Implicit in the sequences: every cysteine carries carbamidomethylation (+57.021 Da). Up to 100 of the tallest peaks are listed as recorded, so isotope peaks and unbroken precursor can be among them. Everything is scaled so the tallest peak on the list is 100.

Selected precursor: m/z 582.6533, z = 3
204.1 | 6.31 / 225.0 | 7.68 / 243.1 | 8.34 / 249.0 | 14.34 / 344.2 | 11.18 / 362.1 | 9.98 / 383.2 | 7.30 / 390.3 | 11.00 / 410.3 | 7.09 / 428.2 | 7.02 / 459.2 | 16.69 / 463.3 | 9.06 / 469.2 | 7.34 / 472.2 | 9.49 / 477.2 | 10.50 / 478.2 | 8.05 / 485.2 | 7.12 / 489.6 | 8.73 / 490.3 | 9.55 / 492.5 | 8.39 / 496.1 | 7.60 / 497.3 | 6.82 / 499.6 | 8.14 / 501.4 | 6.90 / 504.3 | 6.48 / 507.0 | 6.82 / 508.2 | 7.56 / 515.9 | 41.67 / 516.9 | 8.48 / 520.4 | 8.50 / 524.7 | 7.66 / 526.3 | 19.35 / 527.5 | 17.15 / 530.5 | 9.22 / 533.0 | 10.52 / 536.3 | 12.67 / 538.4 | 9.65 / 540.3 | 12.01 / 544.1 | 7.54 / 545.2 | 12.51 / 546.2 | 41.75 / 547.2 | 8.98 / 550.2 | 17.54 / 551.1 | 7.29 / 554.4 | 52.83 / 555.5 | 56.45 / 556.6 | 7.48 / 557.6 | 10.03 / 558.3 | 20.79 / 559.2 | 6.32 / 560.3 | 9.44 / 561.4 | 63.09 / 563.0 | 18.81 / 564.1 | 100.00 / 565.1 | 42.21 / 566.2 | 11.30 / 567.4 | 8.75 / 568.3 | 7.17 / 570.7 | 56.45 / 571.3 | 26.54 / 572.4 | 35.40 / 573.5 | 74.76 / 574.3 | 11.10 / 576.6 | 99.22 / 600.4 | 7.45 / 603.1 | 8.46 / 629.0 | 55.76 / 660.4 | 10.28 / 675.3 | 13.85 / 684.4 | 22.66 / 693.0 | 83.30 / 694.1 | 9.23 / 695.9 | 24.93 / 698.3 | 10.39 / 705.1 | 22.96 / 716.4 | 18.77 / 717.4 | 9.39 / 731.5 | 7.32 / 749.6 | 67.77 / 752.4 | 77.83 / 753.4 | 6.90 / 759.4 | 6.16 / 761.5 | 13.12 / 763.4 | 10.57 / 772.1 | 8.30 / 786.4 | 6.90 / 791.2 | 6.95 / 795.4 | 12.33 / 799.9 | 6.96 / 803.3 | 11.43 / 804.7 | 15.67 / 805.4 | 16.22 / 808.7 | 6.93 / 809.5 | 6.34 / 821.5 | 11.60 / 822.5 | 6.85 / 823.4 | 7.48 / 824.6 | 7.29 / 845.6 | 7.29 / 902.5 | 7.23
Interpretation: M[+15.9949]TLQLIKVQEGVGEGK (99%)
Mods: oxidation on M1
Molecular formula: C75H132N20O25S
Precursor mass error: -0.7 ppm
Intensity explained: 32%
Bonds covered: 12 of 15
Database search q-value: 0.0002
Ion assignments: 204.1 is y2; 390.3 is y4; 546.2 is y6; 675.3 is y7; 803.3 is y8; 902.5 is y9; 515.9 is y10++; 572.4 is y11++; 629.0 is y12++; 693.0 is y13++; 749.6 is y14++; 799.9 is y15++; 249.0 is b2; 362.1 is b3; 490.3 is b4; 716.4 is b6; 536.3 is b9++; 772.1 is b14++; 344.2 is b3-H2O or y10+++; 576.6 is precursor-H2O+++; 547.2 is y6 M+1; 717.4 is b6 M+1

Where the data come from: Sample details: run type: standard; material: synthetic tryptic peptide pool. Acquisition details: instrument Orbitrap Fusion ETD, fragmentation CID. Fragment tolerance: 0.5 m/z. These are synthetic peptides, not a digest.